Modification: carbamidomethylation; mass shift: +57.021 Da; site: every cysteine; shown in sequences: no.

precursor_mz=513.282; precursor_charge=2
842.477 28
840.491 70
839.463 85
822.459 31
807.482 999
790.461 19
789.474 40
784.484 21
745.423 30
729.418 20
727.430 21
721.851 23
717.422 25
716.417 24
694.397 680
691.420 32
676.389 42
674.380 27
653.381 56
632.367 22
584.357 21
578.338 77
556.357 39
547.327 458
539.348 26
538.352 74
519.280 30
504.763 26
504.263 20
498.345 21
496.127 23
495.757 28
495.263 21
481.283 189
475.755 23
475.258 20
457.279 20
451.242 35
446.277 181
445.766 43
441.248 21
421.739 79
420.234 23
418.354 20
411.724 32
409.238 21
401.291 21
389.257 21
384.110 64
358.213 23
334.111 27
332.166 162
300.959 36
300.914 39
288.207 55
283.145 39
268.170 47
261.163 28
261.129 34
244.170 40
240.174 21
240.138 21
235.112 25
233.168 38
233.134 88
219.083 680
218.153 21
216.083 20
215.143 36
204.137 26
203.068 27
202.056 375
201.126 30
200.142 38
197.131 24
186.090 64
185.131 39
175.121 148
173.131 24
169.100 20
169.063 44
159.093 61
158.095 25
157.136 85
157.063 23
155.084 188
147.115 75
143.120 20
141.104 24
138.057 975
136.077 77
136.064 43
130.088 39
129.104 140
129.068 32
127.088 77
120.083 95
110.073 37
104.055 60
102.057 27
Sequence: AM[Oxidation]LFTGTIR
ID confidence: 99%
Molecular formula: C45H76N12O13S
Matched intensity: 52%
Residues the ladder does not order: A1-M2
Labelled peaks:
mz,ion
104.055,imm. M
120.083,imm. F
155.084,b2-64
158.095,y1-17
175.121,y1
197.131,int. TI-18
215.143,int. TI
219.083,b2
233.134,int. M[Oxidation]L-28
233.168,int. LF-28
261.129,int. M[Oxidation]L
261.163,int. LF
268.170,b3-64
288.207,y2
332.166,b3
389.257,y3
446.277,y4
481.283,prec-64^2
547.327,y5
676.389,y6-18
694.397,y6
789.474,y7-18
790.461,y7-17
807.482,y7

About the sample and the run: Sample conditions: material: bacterial cells; medium: meat simulation medium; time: exponential growth phase. Digestion: trypsin. Instrument and fragmentation method: Q Exactive HF-X, HCD.